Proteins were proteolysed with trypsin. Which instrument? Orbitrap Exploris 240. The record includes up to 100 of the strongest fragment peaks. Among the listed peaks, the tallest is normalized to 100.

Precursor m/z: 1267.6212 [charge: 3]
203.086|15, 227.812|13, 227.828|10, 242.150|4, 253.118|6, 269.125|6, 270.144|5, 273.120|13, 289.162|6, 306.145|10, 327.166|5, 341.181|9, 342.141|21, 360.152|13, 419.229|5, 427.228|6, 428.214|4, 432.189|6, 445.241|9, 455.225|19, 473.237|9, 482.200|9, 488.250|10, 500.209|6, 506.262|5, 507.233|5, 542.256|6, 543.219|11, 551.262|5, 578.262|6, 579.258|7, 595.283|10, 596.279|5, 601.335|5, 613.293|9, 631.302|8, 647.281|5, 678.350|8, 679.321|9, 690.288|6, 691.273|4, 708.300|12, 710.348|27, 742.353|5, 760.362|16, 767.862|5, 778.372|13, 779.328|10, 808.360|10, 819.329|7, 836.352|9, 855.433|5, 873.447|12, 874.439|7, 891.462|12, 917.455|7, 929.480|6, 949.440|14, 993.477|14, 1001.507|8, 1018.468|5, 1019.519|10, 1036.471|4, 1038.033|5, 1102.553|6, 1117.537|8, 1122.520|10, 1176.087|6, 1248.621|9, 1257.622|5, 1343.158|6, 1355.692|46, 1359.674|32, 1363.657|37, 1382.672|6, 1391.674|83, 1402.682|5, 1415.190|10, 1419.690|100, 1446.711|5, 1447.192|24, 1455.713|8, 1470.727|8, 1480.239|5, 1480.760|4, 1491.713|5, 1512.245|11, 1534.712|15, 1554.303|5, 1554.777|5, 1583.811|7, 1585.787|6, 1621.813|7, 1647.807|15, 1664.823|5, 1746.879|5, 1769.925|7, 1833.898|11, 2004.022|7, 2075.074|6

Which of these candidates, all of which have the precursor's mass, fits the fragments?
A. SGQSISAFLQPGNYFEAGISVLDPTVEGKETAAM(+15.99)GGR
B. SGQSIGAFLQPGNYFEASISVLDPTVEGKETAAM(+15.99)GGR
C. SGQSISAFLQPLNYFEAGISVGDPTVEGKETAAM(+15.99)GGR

A - SGQSISAFLQPGNYFEAGISVLDPTVEGKETAAM(+15.99)GGR.

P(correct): 99%
Peaks accounted for:
1419.69 → y14
1391.67 → y27^2
1355.69 → y14-CH4SO
1359.67 → y27-CH4SO^2
710.35 → y14^2
1447.19 → y28-NH3^2
342.14 → b4-H2O
455.23 → b5-H2O
760.36 → b8-H2O
1647.81 → y16
1534.71 → y15
993.48 → y10
273.12 → b3
778.37 → b8
360.15 → b4
891.46 → b9
708.30 → internal PGNYFE
873.45 → b9-H2O
1833.90 → y18
1512.25 → y29^2
808.36 → y8
306.15 → internal SAF
1122.52 → y11
1019.52 → b10
445.24 → a5
613.29 → b7-H2O
473.24 → b5
679.32 → y7
1248.62 → y24-H2O^2
1001.51 → b10-H2O
631.30 → b7
1470.73 → y15-CH4SO
1455.71 → y28^2
678.35 → y14-CH4SO^2
2004.02 → y20
1583.81 → y16-CH4SO
874.44 → b9-NH3
917.46 → y18^2
579.26 → internal PGNYF
1176.09 → y23^2
2075.07 → y21
578.26 → y6
1382.67 → y27-H2O^2
542.26 → b6-H2O
432.19 → internal PGNY
289.16 → y3
1102.55 → y22^2
1585.79 → y30^2
269.13 → internal PGN
929.48 → y10-CH4SO
1343.16 → y26^2
419.23 → internal ISAF
507.23 → y5
767.86 → y15^2
1664.82 → y32^2
1257.62 → y24^2
1446.71 → y28-H2O^2
1038.03 → y21^2
1402.68 → y14-NH3
1480.24 → y29-CH4SO^2
1746.88 → y17
242.15 → internal LQ